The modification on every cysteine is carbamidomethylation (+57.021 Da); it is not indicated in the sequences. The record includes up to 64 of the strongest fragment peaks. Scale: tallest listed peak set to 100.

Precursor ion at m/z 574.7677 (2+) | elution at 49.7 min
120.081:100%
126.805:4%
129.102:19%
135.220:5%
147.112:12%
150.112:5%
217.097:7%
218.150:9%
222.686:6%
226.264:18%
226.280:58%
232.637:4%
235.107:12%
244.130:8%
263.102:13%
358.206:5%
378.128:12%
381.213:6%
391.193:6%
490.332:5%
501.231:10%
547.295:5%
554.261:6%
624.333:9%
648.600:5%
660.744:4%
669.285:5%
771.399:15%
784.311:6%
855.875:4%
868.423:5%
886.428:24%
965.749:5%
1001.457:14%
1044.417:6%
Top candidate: FDDFDKYAK, probability 99%
Modified residues: none
Elemental formula: C54H73N11O17
Mass error: +2.0 ppm
Bonds covered: 7 of 8
Source protein: Eukaryotic translation initiation factor 3 subunit B (CHLRE_03g190100v5, A8IRV6)
Taxon: Chlamydomonas reinhardtii
Measured neutral mass: 1147.521 Da
Matched peaks:
imm. F	120.081
y1-H2O	129.102
y1	147.112
y2	218.150
a2	235.107
DK internal	244.130
b2	263.102
b3	378.128
y3	381.213
FDK internal	391.193
y8++	501.231
FDKY internal	554.261
y5	624.333
y6	771.399
y7-H2O	868.423
y7	886.428
y8	1001.457

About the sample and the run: Species in the dataset: Synechocystis sp. PCC 6803 and Chlamydomonas reinhardtii. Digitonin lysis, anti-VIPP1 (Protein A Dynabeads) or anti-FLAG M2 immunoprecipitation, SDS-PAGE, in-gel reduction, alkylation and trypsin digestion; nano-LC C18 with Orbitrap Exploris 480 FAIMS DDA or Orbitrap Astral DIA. Experimental condition: extract: co-immunoprecipitation eluate, in-gel trypsin digest. Protease for the digest: trypsin. Fragmentation by HCD.